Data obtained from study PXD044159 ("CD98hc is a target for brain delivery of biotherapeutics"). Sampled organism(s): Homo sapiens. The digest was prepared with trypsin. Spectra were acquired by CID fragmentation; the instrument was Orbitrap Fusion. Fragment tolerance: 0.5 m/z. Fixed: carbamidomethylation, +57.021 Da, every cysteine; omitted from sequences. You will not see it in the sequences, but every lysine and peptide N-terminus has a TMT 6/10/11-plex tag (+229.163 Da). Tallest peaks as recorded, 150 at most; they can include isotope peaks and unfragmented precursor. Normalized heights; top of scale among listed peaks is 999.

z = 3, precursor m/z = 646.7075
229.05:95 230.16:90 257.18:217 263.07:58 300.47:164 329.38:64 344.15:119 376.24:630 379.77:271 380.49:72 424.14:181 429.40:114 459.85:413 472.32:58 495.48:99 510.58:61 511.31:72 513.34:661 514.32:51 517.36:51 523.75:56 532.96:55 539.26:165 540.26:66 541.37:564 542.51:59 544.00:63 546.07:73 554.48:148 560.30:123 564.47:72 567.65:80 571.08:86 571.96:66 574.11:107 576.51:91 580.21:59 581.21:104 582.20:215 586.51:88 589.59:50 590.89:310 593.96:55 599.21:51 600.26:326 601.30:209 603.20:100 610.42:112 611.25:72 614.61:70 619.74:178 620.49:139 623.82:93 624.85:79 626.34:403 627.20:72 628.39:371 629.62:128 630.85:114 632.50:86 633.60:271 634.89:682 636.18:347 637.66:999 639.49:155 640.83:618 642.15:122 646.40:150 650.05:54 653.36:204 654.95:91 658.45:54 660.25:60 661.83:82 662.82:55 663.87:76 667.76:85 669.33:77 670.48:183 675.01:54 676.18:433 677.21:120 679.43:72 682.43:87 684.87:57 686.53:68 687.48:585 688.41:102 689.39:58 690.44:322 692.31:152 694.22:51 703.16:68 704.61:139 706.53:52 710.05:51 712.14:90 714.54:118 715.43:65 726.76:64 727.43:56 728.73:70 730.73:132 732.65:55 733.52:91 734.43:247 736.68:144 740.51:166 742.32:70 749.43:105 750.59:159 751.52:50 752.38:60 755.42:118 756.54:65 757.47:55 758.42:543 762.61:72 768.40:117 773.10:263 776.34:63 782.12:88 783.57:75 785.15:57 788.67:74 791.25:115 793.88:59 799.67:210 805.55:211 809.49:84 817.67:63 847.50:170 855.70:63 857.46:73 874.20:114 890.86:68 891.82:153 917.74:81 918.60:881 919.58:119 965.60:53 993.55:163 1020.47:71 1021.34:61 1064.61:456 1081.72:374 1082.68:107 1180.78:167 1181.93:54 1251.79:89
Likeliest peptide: VIQ(deam)YLAYVASSHK
P(correct): 95%
PTMs: deamidation on Q3
Elemental formula: C85[13C]8H146N18[15N]2O24
Calculated mass: 1937.1028 Da
Share of listed intensity explained: 37%
Bonds covered: 10 of 12
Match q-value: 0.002
Protein: Myosin-9 (MYH9, P35579)
Protein positions: 187-199
Species: Homo sapiens
Peak annotations: y2(2+) at 257.18, b1 at 329.38, y1 at 376.24, y5(2+) at 379.77, y6(2+) at 429.40, b6(2+) at 459.85, y2 at 513.34, y2 13C at 514.32, b7(2+) at 541.37, b8(2+) at 590.89, y3 at 600.26, y9(2+) at 603.20, b9(2+) at 626.34, parent-18(3+) at 640.83, y4 at 687.48, y4 13C at 688.41, b4 at 734.43, y5 at 758.42, b12-18(2+) at 773.10, b12(2+) at 782.12, y12(2+) at 805.55, b5 at 847.50, y6 at 857.46, b6 at 918.60, b6 13C at 919.58, y7 at 1020.47, b7 at 1081.72, b7 13C at 1082.68, b9 at 1251.79